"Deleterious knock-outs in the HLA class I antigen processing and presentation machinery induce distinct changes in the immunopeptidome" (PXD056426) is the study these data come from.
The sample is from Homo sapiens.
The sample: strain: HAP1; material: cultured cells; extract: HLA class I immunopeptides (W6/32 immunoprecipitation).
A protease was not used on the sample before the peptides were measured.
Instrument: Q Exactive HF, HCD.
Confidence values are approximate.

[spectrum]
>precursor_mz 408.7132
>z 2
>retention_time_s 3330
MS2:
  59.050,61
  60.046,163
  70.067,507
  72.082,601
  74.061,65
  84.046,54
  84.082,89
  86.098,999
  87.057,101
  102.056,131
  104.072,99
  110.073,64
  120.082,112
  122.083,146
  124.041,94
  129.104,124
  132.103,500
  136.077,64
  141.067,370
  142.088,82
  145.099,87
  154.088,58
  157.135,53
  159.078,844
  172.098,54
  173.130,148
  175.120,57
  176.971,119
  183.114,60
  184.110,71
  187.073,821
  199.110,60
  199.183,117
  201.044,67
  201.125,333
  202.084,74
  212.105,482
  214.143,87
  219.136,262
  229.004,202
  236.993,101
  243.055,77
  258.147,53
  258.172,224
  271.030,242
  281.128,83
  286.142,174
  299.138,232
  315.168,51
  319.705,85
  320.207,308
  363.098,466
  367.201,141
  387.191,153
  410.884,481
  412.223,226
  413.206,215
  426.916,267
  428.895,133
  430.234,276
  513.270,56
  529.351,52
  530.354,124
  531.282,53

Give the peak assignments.
132.103 y1 +L; 219.136 y2 +S; 430.234 y4 +PN; 531.282 y5 +T; 187.073 b2 +GE; 286.142 b3 +V; 387.191 b4 +T; 201.125 y2-H2O; 315.168 y3-H2O; 412.223 y4-H2O; 413.206 y4-NH3; 513.270 y5-H2O; 159.078 a2; 258.147 a3; 184.110 int(PN-CO); 199.110 int(TP); 202.084 int(NS); 212.105 int(PN); 281.128 int(PNS-H2O); 299.138 int(PNS); 60.046 Imm-S; 70.067 Imm-P; 72.082 Imm-V; 74.061 Imm-T; 84.046 Imm-E-H2O; 86.098 Imm-L/I; 87.057 Imm-N; 102.056 Imm-E

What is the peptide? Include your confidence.
GEVTPNSL (high)

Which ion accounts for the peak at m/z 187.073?
m/z 187.073 is assigned as b2, that is, the first 2 residues (GE), charge 1+.

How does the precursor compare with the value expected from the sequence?
theoretical_mz=408.7085; error=+11.4 ppm.

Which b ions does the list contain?
b2, b3 and b4.